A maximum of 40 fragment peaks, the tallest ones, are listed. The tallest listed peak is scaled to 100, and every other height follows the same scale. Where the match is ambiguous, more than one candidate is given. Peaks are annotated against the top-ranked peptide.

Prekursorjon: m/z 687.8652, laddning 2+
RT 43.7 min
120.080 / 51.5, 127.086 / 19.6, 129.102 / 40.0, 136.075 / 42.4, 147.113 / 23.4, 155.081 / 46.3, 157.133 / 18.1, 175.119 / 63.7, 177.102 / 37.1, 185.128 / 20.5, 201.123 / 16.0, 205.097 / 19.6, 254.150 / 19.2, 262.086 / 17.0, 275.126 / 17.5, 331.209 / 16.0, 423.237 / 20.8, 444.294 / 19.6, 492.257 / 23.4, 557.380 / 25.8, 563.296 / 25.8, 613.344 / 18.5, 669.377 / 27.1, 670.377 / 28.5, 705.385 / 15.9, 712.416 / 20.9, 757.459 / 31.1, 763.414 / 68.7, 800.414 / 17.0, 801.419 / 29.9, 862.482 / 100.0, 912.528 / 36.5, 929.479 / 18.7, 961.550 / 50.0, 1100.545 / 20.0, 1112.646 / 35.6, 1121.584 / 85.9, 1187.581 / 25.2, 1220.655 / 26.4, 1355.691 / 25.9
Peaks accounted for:
mz,ion
127.086,a2
136.075,immonium Y
155.081,b2
157.133,internal IA-CO
175.119,y1
185.128,internal IA
201.123,internal SI
254.150,b3
423.237,y8-NH3^2+
492.257,y4
563.296,y5
763.414,y7
862.482,y8
961.550,y9
1121.584,y10
1220.655,y11
Candidates, best first: {"GPVC[Carbamidomethyl]VVSIAGPYR": "99%"}
PTMs: carbamidomethylation on C4; Monoisotopic mass: 1373.7126 Da; Cleavages seen: 8 of 12; Order taken from the database: G1-P2, S7-I8, G10-Y12

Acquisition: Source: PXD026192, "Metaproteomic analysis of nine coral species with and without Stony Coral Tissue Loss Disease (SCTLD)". Sample conditions: organism: Meandrina meandrites; material: coral nubbin (tissue with skeleton). For digestion, trypsin was used. The peptides were measured on Orbitrap Fusion Lumos.